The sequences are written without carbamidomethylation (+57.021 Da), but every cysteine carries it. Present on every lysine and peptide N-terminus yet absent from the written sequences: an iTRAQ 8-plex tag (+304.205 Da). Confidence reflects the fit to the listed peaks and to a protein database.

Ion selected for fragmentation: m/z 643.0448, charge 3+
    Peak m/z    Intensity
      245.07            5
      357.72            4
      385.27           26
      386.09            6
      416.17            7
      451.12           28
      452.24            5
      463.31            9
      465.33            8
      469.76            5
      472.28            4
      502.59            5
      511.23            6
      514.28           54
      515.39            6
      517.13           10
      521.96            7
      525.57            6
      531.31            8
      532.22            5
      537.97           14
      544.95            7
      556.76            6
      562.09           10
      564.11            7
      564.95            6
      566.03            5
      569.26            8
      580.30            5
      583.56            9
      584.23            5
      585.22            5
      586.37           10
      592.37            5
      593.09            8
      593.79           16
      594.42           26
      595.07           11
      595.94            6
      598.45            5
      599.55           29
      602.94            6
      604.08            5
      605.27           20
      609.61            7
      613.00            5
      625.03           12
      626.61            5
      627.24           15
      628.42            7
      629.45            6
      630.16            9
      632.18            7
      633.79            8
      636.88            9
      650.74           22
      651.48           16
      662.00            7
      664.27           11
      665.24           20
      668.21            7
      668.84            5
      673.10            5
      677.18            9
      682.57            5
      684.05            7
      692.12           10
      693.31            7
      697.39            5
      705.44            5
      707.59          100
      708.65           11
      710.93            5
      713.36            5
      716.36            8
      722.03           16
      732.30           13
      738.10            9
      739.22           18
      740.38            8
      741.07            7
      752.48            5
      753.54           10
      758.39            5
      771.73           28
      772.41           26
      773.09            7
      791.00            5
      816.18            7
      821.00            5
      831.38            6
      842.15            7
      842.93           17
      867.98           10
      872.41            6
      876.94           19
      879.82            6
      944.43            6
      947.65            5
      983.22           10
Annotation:
385.27,y3 +PIR
514.28,y4 +E
627.24,y5 +L
831.38,b6
944.43,b7 +I
594.42,b9^2+ +NE
650.74,b10^2+ +L
707.59,b11^2+ +L
772.41,b12^2+ +E
876.94,b14^2+ +PI
386.09,y3 M+1
515.39,y4 M+1
628.42,y5 M+1
Top candidate: IGVADAINELLEPIR
ID confidence: 90%
Mods: only the fixed ones; Intensity explained: 30%; Backbone bonds with an ion: 7 of 14; Protein's organism: Saccharomyces cerevisiae; Precursor neutral mass: 1926.113 Da

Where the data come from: Sample: Saccharomyces cerevisiae. The enzyme used for digestion was trypsin. Ions fragmented via CID. Fragment masses are of low resolution, good to about 0.5 m/z.